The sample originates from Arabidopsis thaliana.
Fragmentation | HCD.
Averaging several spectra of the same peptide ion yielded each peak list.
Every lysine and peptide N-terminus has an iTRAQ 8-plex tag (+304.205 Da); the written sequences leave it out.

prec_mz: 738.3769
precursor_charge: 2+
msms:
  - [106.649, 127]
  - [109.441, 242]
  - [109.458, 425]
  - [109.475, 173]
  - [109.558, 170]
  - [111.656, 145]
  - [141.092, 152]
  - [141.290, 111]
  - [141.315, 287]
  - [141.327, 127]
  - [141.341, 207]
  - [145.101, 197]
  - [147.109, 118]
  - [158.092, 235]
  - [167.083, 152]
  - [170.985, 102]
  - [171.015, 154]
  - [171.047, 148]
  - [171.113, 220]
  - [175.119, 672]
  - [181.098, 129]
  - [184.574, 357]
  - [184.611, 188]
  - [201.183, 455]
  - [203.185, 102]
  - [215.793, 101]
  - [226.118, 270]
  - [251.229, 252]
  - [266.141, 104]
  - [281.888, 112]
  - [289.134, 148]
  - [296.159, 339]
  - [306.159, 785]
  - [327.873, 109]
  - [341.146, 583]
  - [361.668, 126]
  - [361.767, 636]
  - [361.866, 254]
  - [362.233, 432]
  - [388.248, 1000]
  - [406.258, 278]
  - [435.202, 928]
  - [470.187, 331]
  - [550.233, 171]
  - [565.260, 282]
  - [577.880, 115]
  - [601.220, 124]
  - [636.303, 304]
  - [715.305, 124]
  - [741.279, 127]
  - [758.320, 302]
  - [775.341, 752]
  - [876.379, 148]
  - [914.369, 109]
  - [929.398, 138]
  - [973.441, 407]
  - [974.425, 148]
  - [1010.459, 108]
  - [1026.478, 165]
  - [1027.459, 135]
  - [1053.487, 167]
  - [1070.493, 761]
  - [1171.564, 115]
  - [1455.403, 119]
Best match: TPPTPQDEMR (very strong)
Chemical formula: C55[13C]7H102N17[15N]O21S
Theoretical neutral mass: 1474.7393 Da
Matched intensity: 42%
Bonds covered: 7 of 9
Stretches of unproven order: P3-T4, P5-Q6
Interpreted peaks: 158.092 (y1-NH3); 175.119 (y1); 289.134 (y2-NH3); 296.159 (int. PPT); 306.159 (y2); 341.146 (int. PQD); 406.258 (b1); 435.202 (y3); 470.187 (int. PQDE); 550.233 (y4); 601.220 (int. PQDEM); 636.303 (int. PPTPQD); 758.320 (y6-NH3); 775.341 (y6); 973.441 (y8); 1070.493 (y9)